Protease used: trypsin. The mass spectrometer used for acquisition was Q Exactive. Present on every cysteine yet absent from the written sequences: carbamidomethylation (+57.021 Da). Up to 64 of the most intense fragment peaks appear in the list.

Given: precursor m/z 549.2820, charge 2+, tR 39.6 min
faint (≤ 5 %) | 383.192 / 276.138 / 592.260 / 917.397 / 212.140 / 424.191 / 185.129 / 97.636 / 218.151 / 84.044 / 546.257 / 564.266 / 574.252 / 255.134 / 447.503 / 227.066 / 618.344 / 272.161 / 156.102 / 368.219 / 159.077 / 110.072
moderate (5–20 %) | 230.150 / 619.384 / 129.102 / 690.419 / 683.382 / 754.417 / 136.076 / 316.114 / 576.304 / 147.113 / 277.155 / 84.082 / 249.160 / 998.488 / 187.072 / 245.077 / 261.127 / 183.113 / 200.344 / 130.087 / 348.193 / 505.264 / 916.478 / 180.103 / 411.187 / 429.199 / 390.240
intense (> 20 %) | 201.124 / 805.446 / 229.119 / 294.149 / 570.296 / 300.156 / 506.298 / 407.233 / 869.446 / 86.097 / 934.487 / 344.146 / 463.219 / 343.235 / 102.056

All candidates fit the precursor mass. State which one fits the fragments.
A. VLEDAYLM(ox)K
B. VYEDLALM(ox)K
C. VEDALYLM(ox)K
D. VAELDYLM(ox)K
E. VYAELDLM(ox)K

VEDALYLM(ox)K, listed as C. The b and y ion matches total 5 for A, 4 for B, 10 for C, 6 for D and 6 for E.

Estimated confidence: confident, 99%
Peak identities: a(2) = 201.12; y(7)-CH4SO = 805.45; b(2) = 229.12; y(2) = 294.15; y(4) = 570.30; int DAL = 300.16; y(4)-CH4SO = 506.30; y(3) = 407.23; y(7) = 869.45; imm L/I = 86.10; y(8)-CH4SO = 934.49; b(3) = 344.15; int DALY = 463.22; y(3)-CH4SO = 343.24; imm E = 102.06; y(2)-CH4SO = 230.15; y(5)-CH4SO = 619.38; y(1)-H2O = 129.10; y(6)-CH4SO = 690.42; y(5) = 683.38; y(6) = 754.42; imm Y = 136.08; int EDA = 316.11; y(1) = 147.11; int LY = 277.16; imm K-NH3 = 84.08; int LY-CO = 249.16; y(8) = 998.49; int DA = 187.07; int ED = 245.08; int LM(ox) = 261.13; y(1)-NH3 = 130.09; int ALY = 348.19; int EDAL = 429.20; int LYL = 390.24; y(2)-H2O = 276.14; int YLM(ox) = 424.19; int AL = 185.13; imm E-H2O = 84.04; int ED-H2O = 227.07; int DA-CO = 159.08